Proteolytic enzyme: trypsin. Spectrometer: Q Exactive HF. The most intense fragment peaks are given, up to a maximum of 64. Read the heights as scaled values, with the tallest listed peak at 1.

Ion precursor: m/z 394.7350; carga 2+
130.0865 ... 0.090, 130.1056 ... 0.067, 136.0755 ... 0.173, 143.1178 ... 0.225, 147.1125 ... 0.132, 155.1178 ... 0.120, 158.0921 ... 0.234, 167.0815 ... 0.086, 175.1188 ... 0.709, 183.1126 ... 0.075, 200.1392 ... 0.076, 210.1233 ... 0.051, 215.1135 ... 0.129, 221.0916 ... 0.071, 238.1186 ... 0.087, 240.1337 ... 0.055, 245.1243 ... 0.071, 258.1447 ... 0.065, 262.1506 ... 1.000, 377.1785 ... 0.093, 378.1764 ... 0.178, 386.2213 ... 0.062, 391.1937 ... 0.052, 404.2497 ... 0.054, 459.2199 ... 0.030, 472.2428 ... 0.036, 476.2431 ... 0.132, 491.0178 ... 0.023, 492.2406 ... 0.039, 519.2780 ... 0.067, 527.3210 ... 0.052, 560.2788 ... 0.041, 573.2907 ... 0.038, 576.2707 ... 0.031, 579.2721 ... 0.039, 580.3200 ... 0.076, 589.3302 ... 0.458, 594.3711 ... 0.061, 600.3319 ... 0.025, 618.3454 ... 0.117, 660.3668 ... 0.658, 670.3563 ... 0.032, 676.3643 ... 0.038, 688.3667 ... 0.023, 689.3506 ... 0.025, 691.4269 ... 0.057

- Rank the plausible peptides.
  KALVDSR
Reliability: almost certain, 99%
Other possibilities: none in contention

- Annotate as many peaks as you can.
  158.09: y1-NH3
175.12: y1
183.11: b2-NH3
200.14: b2
245.12: y2-NH3
262.15: y2
377.18: y3
386.22: parent-NH3^2
459.22: y4-NH3
476.24: y4
527.32: b5
589.33: y5
660.37: y6

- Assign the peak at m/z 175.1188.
  Ion y1 is the peak at m/z 175.1188: the last residue (R), charge 1+.

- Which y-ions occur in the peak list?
  y1, y2, y3, y4, y5 and y6.

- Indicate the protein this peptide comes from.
  Paternally-expressed gene 3 protein (Peg3, Q3URU2), residues 1116 to 1122.

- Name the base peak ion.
  The ion observed at m/z 262.1506 is y2. It represents the last 2 residues (SR), charge 1+.